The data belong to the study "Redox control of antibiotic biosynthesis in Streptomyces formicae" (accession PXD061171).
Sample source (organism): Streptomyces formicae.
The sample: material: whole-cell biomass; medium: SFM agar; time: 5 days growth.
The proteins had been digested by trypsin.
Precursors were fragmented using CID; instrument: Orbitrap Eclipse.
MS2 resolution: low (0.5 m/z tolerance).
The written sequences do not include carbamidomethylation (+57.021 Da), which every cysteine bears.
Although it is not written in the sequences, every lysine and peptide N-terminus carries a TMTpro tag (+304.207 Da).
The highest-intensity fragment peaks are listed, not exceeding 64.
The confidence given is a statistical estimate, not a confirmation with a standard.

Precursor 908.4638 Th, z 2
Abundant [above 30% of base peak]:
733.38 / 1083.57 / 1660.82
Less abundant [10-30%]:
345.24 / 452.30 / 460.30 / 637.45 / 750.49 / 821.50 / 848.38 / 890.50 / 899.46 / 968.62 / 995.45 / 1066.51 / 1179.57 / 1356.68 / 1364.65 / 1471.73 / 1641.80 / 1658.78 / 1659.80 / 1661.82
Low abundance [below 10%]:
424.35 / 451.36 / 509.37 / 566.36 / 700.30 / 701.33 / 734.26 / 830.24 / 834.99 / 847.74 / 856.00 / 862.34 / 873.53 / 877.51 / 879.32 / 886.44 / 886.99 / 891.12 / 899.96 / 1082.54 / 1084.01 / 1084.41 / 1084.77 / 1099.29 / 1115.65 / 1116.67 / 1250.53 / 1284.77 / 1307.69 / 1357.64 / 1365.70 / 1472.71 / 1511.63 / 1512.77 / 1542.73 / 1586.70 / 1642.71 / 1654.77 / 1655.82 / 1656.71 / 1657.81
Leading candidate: FGGALAFDGTDDAVR
Match probability: 0.99
Mods: only the fixed ones; Chemical formula: C74[13C]7H123N19[15N]2O26; Theoretical neutral mass: 1814.9124 Da; Cleavages seen: 12 of 14; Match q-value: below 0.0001; Source protein: exo-alpha-sialidase (KY5_6912c, A0A291QJD6); Protein positions: 432-446; Species: Streptomyces formicae; Observed mass: 1814.913 Da
Assignments: 733.38 = y7, 1083.57 = b8, 1364.65 = y14, 1471.73 = b12, 1356.68 = b11, 750.49 = b5, 460.30 = y4, 821.50 = b6, 1066.51 = y10, 345.24 = y3, 452.30 = b1, 1179.57 = y11, 637.45 = b4, 848.38 = y8, 1641.80 = b14, 968.62 = b7, 995.45 = y9, 899.46 = precursor-18(2+), 1307.69 = y13, 734.26 = y7 isotope, 1365.70 = y14 isotope, 1642.71 = b14 isotope, 1250.53 = y12, 1357.64 = b11 isotope, 1472.71 = b12 isotope, 566.36 = b3, 424.35 = a1, 509.37 = b2, 1542.73 = b13